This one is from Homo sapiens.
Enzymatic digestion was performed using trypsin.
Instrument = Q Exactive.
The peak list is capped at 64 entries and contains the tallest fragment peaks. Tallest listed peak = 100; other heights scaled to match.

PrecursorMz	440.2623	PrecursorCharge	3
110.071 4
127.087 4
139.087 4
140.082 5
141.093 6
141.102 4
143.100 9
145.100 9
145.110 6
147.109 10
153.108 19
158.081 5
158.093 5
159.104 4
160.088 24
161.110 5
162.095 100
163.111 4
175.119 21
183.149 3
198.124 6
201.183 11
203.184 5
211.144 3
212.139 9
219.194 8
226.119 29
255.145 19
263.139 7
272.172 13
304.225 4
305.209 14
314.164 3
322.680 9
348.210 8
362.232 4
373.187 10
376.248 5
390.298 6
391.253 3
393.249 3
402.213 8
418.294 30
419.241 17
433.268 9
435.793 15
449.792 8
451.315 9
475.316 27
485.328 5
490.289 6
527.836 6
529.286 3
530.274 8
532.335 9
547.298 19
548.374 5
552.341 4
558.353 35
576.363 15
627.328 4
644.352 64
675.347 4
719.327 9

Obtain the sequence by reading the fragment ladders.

Converting the precursor at m/z 440.2623 (3+) to neutral mass gives 1317.765 Da.

We read the y series from the C-terminus, starting from water plus a proton (19.018):
y1 175.119: +156.101 = R
y2 272.172: +97.053 = P
y3 419.241: +147.069 = F
y4 547.298: +128.057 = Q
y5 644.352: +97.054 = P
Whole peptide (MH+) minus the last y ion: 674.42 = an unread stretch

b-ion ladder, read starting at the N-terminus, from a single proton (1.007):
b1 418.294: +417.287 = L/I with the terminal +304.21
b2 475.316: +57.022 = G
b3 576.363: +101.047 = T

Across the two ladders, b 576.363 to the complement of y 644.352: 99.06 = V

The peptide matched here is (itraq8)-LGTVPQFPR; its mass is calculated as 1317.771 Da. The steps do not tell L from I, so the letters chosen there are not shown by the ladders.

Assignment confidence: 0.99
Peak labels: y(1)-NH3 158.093, y(1) 175.119, int. PQ-CO 198.124, int. PQ 226.119, y(2)-NH3 255.145, y(2) 272.172, y(5)-NH3++ 314.164, y(5)++ 322.680, int. PQF 373.187, a(1) 390.298, y(3)-NH3 402.213, b(1) 418.294, y(3) 419.241, b(2) 475.316, y(4)-H2O 529.286, y(4)-NH3 530.274, y(4) 547.298, a(3) 548.374, b(3)-H2O 558.353, b(3) 576.363, y(5)-NH3 627.328, y(5) 644.352